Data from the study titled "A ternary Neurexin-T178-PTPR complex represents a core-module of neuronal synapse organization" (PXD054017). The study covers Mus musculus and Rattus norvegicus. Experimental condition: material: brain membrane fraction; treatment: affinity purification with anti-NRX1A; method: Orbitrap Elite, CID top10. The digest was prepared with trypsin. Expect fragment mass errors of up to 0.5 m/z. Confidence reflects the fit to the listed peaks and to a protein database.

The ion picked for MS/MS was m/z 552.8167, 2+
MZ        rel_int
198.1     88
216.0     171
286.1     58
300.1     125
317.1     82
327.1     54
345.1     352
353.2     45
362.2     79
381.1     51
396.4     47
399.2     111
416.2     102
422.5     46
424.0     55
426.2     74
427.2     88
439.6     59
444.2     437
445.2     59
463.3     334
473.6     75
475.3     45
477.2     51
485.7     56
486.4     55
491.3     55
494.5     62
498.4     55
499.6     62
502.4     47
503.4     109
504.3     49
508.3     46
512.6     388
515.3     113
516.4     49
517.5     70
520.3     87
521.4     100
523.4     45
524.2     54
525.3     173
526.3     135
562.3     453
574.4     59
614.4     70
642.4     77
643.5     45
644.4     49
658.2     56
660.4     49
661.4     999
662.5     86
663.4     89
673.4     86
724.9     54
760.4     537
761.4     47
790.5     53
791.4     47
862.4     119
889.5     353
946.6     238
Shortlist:
1) [+57.0215]-TGEVVVTSKK 40%
2) TGE[+57.0215]VVVTSKK 5%
3) none of these 55%
The site of the modification is ambiguous.
Observed mass: 1103.619 Da
Identified fragments, assuming the first:
362.2  y3
463.3  y4
562.3  y5
661.4  y6
760.4  y7
889.5  y8
946.6  y9
216.0  b2
345.1  b3
444.2  b4
642.4  b6
644.4  y6-NH3
198.1  b2-H2O
327.1  b3-H2O
426.2  b4-H2O
525.3  b5-H2O
317.1  a3
416.2  a4
515.3  a5
662.5  y6 M+1
761.4  y7 M+1